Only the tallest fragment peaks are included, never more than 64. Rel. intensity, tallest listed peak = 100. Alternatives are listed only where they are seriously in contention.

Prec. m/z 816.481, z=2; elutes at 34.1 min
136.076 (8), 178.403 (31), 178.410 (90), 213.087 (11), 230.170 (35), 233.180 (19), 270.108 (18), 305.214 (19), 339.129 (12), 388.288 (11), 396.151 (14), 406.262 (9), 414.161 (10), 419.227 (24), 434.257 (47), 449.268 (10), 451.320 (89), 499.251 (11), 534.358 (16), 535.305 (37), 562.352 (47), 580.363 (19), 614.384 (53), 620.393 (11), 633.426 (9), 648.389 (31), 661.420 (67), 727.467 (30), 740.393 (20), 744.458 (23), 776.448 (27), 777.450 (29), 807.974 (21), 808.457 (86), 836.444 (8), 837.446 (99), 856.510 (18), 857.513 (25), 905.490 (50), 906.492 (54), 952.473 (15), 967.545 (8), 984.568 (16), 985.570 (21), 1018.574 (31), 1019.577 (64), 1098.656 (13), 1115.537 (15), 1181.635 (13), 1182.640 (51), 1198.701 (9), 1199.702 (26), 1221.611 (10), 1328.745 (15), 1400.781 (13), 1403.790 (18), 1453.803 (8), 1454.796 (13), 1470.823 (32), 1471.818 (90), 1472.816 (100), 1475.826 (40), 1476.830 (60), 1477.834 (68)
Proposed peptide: [TMTpro]-ETLQELYK[TMTpro] (99%)
Formula: C62[13C]14H124N12[15N]4O22
Explained intensity: 28%
Backbone bonds with an ion: 7 of 7
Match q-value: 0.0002
Protein match: RING-type E3 ubiquitin-protein ligase PPIL2 (PPIL2, Q13356)
Explained peaks: imm Y 136.076, intact tag 305.214, a1 406.262, b1 434.257, y1 451.320, b2 535.305, y2 614.384, a3 620.393, b3 648.389, y3 727.467, b4 776.448, y4 856.510, b5 905.490, b5 isotope 906.492, y5-NH3 967.545, y5 984.568, b6 1018.574, b7 1181.635, y7 1198.701

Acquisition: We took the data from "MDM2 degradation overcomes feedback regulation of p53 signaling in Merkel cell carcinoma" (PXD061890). The sample originates from Homo sapiens. The proteins were cleaved with trypsin. Setup: Orbitrap Fusion Lumos, HCD.